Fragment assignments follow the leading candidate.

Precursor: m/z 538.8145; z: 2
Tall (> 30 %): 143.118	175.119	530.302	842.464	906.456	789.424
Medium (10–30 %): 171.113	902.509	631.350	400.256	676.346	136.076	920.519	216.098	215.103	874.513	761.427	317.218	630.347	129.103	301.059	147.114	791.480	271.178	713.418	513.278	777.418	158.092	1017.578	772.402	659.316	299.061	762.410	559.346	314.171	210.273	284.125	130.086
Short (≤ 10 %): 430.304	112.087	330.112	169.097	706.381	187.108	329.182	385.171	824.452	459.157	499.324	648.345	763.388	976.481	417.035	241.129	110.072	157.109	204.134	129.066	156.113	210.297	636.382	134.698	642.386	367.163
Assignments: 175.119 [y1]; 530.302 [precursor-NH3(2+)]; 789.424 [b6]; 902.509 [b7]; 676.346 [b5]; 136.076 [immonium Y]; 920.519 [y7]; 761.427 [a6]; 791.480 [y6]; 271.178 [y2-NH3]; 513.278 [b4]; 158.092 [y1-NH3]; 772.402 [b6-NH3]; 659.316 [b5-NH3]; 112.087 [immonium R-NH3]; 648.345 [a5]; 157.109 [y1-H2O]
Top candidate: RENLYILR - 99%
Calculated monoisotopic mass: 1075.6138 Da | Intensity explained: 39% | Bonds covered: 6 of 7 | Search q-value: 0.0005 | Neutral mass: 1075.614 Da
Likely also present: TNIIHVPVGK, 2+, precursor 539.32. Ions: 147.114 [y1]; 204.134 [y2]; 216.098 [b2]; 329.182 [b3]; 400.256 [y4]; 499.324 [y5]; 636.382 [y6]; 874.513 [b8]

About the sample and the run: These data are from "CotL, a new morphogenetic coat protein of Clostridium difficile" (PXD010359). Sample origin: Clostridioides difficile 630. Recorded for this sample: strain: 630; material: spores; extract: total spore proteins, urea 8 M. Peptides were produced with trypsin as the protease. Setup: Q Exactive HF, HCD.